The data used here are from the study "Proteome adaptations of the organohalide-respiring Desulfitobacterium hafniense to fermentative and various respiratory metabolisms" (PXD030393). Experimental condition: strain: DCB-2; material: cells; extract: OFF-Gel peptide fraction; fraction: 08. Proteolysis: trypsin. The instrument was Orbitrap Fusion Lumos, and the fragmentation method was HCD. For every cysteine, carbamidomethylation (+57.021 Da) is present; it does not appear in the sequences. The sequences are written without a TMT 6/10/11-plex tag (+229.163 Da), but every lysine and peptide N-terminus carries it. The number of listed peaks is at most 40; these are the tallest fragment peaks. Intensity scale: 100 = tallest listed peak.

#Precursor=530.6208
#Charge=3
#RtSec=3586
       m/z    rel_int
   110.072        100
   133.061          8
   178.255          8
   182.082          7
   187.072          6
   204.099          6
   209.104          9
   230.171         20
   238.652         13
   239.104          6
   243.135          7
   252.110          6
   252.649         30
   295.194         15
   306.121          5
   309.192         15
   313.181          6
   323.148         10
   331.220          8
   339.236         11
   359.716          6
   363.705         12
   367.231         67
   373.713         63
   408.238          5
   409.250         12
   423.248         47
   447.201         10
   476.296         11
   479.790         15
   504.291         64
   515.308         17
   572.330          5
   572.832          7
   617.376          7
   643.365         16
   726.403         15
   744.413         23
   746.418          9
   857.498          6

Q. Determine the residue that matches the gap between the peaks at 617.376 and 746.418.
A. The spacing of 129.042 matches glutamate (E), whose residue mass is 129.043.

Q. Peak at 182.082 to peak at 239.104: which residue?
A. The gap amounts to 57.022; the matching residue is glycine (G) at residue mass 57.021.

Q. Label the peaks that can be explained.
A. [(110.072, "immonium H"), (182.082, "y1"), (209.104, "internal-HA"), (230.171, "tag ion"), (239.104, "y2"), (243.135, "internal-IE"), (252.110, "internal-NH"), (252.649, "b2^2+"), (309.192, "b3^2+"), (323.148, "internal-ANH"), (339.236, "a1"), (367.231, "b1"), (373.713, "b4^2+"), (423.248, "b5^2+"), (447.201, "y4"), (476.296, "a2"), (479.790, "b6^2+"), (504.291, "b2"), (515.308, "b7^2+"), (572.330, "b8^2+"), (572.832, "b8^2+ 13C"), (617.376, "b3"), (746.418, "b4")]

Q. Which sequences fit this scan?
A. HHIEVLANHAGY
Match probability: 99%

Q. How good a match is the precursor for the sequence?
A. Using the theoretical m/z of 530.6177, one obtains an error of +5.8 ppm.

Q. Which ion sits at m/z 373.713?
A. The ion at m/z 373.713 is b4^2+, corresponding to the first 4 residues (HHIE), charge 2+.